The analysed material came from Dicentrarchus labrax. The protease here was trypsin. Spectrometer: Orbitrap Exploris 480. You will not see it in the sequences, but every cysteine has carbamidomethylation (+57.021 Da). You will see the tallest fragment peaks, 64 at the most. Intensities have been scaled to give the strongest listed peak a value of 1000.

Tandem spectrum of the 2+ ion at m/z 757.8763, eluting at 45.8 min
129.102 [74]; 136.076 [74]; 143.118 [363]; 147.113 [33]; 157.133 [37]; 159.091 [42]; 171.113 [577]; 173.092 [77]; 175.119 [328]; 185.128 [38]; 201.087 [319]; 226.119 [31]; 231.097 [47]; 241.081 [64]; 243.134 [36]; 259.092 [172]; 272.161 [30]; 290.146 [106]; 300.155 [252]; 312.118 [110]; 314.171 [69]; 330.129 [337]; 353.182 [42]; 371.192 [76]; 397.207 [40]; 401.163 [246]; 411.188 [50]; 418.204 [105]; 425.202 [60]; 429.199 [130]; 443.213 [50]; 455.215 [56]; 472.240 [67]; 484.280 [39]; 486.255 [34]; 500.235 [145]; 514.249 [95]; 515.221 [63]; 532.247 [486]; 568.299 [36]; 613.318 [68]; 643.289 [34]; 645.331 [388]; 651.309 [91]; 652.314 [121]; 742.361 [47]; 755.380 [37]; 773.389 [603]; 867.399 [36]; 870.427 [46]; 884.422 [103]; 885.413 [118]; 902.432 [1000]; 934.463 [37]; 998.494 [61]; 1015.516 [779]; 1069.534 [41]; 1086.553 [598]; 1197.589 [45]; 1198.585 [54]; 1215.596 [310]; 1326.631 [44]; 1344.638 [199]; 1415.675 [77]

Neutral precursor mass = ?
Take the m/z, subtract 1.00728, multiply what remains by 2, and you get 1513.738 Da.

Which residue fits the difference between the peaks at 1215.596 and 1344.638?
The gap comes to 129.042. The residue that fits is glutamate (E), residue mass 129.043.

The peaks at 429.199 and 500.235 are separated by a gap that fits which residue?
The spacing comes out at 71.036. That corresponds to alanine (A), residue mass 71.037.

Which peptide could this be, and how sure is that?
VAEEALEQINQDR [99%]

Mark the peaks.
a2 = 143.118 | AL-CO internal = 157.133 | b2 = 171.113 | AE-CO internal = 173.092 | y1 = 175.119 | AL internal = 185.128 | AE internal = 201.087 | EE-CO internal = 231.097 | EE-H2O internal = 241.081 | LE internal = 243.134 | EE internal = 259.092 | a3 = 272.161 | y2 = 290.146 | b3 = 300.155 | AEE-H2O internal = 312.118 | EAL internal = 314.171 | AEE internal = 330.129 | LEQ-H2O internal = 353.182 | LEQ internal = 371.192 | AEEA internal = 401.163 | b4-H2O = 411.188 | y3 = 418.204 | b4 = 429.199 | EEAL internal = 443.213 | a5 = 472.240 | LEQI internal = 484.280 | b5 = 500.235 | y4-NH3 = 515.221 | y4 = 532.247 | b6 = 613.318 | y5 = 645.331 | b7 = 742.361 | y6-H2O = 755.380 | y6 = 773.389 | b8 = 870.427 | y7-H2O = 884.422 | y7-NH3 = 885.413 | y7 = 902.432 | y8-NH3 = 998.494 | y8 = 1015.516 | y9-NH3 = 1069.534 | y9 = 1086.553 | y10-H2O = 1197.589 | y10-H2O 13C = 1198.585 | y10 = 1215.596 | y11-H2O = 1326.631 | y11 = 1344.638 | y12 = 1415.675

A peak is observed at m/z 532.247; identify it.
The signal at m/z 532.247 corresponds to y4, namely the last 4 residues (NQDR), charge 1+.

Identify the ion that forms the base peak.
m/z 902.432 is identified as y7, representing the last 7 residues (EQINQDR), charge 1+.

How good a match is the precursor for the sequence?
Calculated m/z 757.8759 implies an error of +0.5 ppm.

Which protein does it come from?
Cystatin fetuin-B-type domain-containing protein (A0A8C4H319), residues 34 to 46 (not unique: other genes encoding it, 2).